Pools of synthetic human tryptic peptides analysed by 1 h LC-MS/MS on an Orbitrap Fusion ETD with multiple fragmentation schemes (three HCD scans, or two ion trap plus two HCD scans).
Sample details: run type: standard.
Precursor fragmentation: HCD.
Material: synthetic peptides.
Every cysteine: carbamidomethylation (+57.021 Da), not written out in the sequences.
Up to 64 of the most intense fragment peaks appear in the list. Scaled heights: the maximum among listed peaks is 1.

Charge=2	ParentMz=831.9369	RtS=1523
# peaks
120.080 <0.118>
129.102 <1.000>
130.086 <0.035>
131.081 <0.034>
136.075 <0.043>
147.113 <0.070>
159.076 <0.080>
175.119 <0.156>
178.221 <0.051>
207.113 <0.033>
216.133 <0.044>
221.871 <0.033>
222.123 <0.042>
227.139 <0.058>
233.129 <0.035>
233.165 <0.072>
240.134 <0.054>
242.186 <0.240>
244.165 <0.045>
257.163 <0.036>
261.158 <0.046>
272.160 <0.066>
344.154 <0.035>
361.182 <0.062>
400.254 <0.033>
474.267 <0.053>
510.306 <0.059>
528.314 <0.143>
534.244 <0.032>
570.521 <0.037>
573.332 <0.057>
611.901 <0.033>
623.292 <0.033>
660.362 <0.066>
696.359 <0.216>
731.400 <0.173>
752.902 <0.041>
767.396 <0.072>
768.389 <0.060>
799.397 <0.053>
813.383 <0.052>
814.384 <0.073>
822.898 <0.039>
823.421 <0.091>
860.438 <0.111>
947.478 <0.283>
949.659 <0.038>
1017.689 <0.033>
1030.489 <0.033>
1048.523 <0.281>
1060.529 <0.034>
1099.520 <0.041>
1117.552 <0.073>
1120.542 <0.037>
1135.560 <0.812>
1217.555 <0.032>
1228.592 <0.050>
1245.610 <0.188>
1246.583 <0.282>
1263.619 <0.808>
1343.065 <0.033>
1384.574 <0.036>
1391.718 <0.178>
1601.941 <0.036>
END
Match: SALKQSTSEASVLGER (99%)
Modified residues: none
Molecular formula: C68H119N21O27
Matched intensity: 64%
Bond coverage: 13 of 15
Residues whose order the peaks leave open: S1-A2, G14-E15
Interpreted peaks:
  175.119 y(1)
  361.182 y(3)
  474.267 y(4)
  573.332 y(5)
  660.362 y(6)
  731.400 y(7)
  860.438 y(8)
  947.478 y(9)
  1048.523 y(10)
  1135.560 y(11)
  1263.619 y(12)
  1391.718 y(13)
  696.359 y(13)^2+
  752.902 y(14)^2+
  159.076 b(2)
  272.160 b(3)
  400.254 b(4)
  528.314 b(5)
  344.154 y(3)-17
  1117.552 y(11)-18
  1245.610 y(12)-18
  1246.583 y(12)-17
  510.306 b(5)-18
  131.081 a(2)
  244.165 a(3)
  823.421 prec-17^2+
  242.186 int(LK)